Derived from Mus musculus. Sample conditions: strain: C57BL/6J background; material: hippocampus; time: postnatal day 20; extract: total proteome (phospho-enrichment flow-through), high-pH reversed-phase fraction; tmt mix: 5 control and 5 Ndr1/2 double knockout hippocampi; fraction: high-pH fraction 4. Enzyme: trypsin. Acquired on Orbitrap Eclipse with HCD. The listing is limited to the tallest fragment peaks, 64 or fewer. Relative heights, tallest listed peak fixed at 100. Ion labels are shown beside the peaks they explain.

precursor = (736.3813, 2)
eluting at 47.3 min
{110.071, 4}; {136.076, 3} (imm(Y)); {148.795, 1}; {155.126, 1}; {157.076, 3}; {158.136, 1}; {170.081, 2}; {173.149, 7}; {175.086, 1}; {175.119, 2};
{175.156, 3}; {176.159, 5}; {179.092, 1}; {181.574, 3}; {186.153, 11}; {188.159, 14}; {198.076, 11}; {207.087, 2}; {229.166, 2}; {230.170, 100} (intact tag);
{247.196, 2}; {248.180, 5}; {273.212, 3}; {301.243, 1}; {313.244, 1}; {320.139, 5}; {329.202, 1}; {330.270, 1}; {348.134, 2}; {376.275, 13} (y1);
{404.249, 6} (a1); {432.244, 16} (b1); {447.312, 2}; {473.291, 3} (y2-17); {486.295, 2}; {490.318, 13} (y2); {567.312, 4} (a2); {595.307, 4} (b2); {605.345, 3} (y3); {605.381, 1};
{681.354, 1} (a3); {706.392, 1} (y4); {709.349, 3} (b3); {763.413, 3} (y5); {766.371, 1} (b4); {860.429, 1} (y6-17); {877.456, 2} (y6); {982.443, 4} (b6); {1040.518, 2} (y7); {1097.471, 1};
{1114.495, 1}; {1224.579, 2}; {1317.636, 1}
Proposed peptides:
* [TMT6plex]-W[Oxidation]YNGTDNK[TMT6plex] | 0.90
Modifications: a TMT 6/10/11-plex tag on the N-terminus, oxidation on W1 and a TMT 6/10/11-plex tag on K8
Formula: C60[13C]8H100N14[15N]2O20
Calculated mass: 1470.7509 Da
Precursor error: -1.9 ppm
Share of listed intensity explained: 64%